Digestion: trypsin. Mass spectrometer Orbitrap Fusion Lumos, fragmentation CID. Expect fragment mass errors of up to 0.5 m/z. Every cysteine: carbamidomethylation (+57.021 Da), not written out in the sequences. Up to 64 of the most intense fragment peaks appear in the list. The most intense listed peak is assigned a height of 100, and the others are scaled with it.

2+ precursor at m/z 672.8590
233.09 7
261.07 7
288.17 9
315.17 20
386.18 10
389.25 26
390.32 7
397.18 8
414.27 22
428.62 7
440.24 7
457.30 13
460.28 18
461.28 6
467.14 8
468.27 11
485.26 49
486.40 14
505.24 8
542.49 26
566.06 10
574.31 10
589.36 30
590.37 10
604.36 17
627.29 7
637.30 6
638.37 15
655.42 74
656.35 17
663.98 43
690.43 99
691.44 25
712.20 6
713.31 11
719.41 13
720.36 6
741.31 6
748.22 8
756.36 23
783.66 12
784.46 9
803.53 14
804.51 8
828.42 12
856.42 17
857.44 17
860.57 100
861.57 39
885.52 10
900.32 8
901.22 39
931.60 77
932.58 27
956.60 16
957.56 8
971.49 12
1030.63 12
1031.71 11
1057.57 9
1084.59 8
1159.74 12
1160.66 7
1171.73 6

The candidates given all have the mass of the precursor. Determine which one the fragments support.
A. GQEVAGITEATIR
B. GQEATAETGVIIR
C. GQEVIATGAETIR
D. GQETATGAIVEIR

(A)
Matched b and y ions: 19 for A, 6 for B, 11 for C and 5 for D.

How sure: almost certain, 99%
Identified fragments: 288.17: y2, 315.17: b3, 386.18: a4, 389.25: y3, 390.32: y3 13C, 397.18: b4-17, 414.27: b4, 457.30: a5, 460.28: y4, 461.28: y4 13C, 468.27: b5-17, 485.26: b5, 486.40: b5 13C, 589.36: y5, 590.37: y5 13C, 637.30: b7-18, 638.37: b7-17, 655.42: b7, 656.35: b7 13C, 663.98: parent-18^2, 690.43: y6, 691.44: y6 13C, 756.36: b8, 803.53: y7, 804.51: y7 13C, 860.57: y8, 861.57: y8 13C, 885.52: b9, 931.60: y9, 932.58: y9 13C, 956.60: b10, 957.56: b10 13C, 1030.63: y10, 1057.57: b11, 1159.74: y11, 1160.66: y11 13C